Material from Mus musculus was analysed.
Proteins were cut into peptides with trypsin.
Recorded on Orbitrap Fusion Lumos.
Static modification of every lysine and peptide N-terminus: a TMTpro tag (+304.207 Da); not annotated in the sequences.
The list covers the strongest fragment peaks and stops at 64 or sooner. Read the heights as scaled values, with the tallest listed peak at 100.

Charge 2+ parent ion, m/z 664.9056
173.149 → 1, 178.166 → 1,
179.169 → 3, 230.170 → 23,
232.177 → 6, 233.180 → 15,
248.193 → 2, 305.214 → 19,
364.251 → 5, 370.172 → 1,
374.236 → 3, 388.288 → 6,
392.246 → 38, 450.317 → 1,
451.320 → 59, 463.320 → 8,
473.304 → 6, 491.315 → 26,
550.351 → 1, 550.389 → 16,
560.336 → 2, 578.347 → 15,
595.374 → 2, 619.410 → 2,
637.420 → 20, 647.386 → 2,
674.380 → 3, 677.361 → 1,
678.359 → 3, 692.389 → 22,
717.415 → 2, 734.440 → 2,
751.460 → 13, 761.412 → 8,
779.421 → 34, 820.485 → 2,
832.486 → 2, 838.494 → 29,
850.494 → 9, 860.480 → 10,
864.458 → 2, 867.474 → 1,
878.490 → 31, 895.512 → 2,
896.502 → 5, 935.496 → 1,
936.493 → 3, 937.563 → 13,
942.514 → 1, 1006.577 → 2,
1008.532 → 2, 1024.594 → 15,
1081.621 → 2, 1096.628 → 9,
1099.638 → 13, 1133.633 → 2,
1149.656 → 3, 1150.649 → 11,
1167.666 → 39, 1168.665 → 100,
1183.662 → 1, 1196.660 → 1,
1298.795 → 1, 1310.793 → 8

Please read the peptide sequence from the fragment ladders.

The precursor appears at m/z 664.9056 with charge 2+; its neutral mass is 1327.797 Da.

The y series is read from the C-terminus and starts from water plus a proton (19.018):
y1 451.320: +432.302 = K(+304.21)
y2 550.389: +99.069 = V
y3 637.420: +87.031 = S
y4 751.460: +114.040 = N
y5 838.494: +87.034 = S
y6 937.563: +99.069 = V
From the last y ion to the intact peptide (MH+): 391.24 = S with the terminal +304.21

b series read N-terminus first; origin at a proton (1.007):
b1 392.246: +391.239 = S with the terminal +304.21
b2 491.315: +99.069 = V
b3 578.347: +87.032 = S
b4 692.389: +114.042 = N
b5 779.421: +87.032 = S
b6 878.490: +99.069 = V
From: last b ion; to: whole peptide (MH+ - H2O); difference: 432.30 = K(+304.21)

Peptide matched to the spectrum: SVSNSVK, computed mass 1327.796 Da.

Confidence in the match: 0.99
Annotated peaks:
305.214	tag ion
364.251	a1
392.246	b1
451.320	y1
463.320	a2
473.304	b2-H2O
491.315	b2
550.351	a3
550.389	y2
560.336	b3-H2O
578.347	b3
619.410	y3-H2O
637.420	y3
674.380	b4-H2O
692.389	b4
734.440	y4-NH3
751.460	y4
761.412	b5-H2O
779.421	b5
820.485	y5-H2O
838.494	y5
850.494	a6
860.480	b6-H2O
878.490	b6
937.563	y6